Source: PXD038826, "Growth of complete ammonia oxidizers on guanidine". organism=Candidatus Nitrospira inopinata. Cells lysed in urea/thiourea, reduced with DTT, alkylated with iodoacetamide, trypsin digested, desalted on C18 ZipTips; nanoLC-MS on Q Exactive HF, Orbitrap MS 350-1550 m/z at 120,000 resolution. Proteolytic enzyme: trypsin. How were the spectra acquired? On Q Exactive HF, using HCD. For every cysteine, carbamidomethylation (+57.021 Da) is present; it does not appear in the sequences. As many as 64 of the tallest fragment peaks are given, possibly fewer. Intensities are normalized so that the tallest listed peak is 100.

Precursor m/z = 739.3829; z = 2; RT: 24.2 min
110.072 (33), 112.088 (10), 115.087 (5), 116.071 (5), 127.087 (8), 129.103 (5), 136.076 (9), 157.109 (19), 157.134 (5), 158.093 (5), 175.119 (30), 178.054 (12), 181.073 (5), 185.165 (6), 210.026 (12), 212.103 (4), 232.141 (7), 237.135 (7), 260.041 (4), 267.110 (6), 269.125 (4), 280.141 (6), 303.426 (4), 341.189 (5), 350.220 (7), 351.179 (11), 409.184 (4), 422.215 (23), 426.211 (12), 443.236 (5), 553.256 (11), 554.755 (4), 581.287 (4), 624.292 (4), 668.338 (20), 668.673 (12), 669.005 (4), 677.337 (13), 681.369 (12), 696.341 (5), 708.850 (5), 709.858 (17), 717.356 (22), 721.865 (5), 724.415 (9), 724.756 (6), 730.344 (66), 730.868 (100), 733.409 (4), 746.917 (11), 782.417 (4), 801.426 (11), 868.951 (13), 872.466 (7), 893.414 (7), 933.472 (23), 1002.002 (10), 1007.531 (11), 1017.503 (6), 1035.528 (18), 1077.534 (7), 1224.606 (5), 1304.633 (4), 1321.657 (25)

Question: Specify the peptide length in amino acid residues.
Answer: A total of 13 residues.

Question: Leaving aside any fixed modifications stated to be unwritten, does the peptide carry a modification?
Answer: No, nothing to report.

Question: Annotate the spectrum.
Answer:
parent-NH3^2: 730.868
y1: 175.119
y12: 1321.657
y1-H2O: 157.109
b9: 1035.528
y6: 677.337
y4-NH3: 426.211
a9: 1007.531
b7: 801.426
R-NH3 immonium: 112.088
Y immonium: 136.076
y2: 232.141
b2-NH3: 237.135
y10: 1077.534
b8: 872.466
y8: 893.414
y1-NH3: 158.093
y4: 443.236
y11: 1224.606
y12-NH3: 1304.633
internal-PNG: 269.125

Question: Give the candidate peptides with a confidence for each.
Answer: RPFAISEAYPNGR
Match confidence: 99%